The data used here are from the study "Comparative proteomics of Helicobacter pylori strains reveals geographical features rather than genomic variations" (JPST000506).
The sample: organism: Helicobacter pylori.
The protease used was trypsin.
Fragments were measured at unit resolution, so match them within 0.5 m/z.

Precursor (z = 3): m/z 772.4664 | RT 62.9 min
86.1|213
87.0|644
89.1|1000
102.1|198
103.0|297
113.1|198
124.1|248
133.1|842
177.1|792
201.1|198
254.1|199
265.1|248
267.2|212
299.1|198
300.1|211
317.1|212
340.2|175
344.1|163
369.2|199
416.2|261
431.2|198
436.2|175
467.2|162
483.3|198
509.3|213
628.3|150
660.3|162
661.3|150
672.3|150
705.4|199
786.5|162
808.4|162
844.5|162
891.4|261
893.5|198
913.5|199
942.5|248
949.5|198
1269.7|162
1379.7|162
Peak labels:
416.2: y4
265.1: y5++
86.1: L/I immonium
844.5: b15++ or y15++
628.3: b6 or y6
Candidate sequences:
1. IQTITAQTHKRPKLAVILVGK [90%]
Mods: none; Calculated monoisotopic mass: 2314.4213 Da; Mass error: -18.9 ppm; Intensity explained: 10%; Backbone bonds with an ion: 2 of 20; From protein: Bifunctional protein FolD (folD, A0A2T6VS18); Location: 28-48; Species: Helicobacter pylori; Neutral mass: 2314.377 Da; Residues the ladder does not order: I1-V16, L18-K21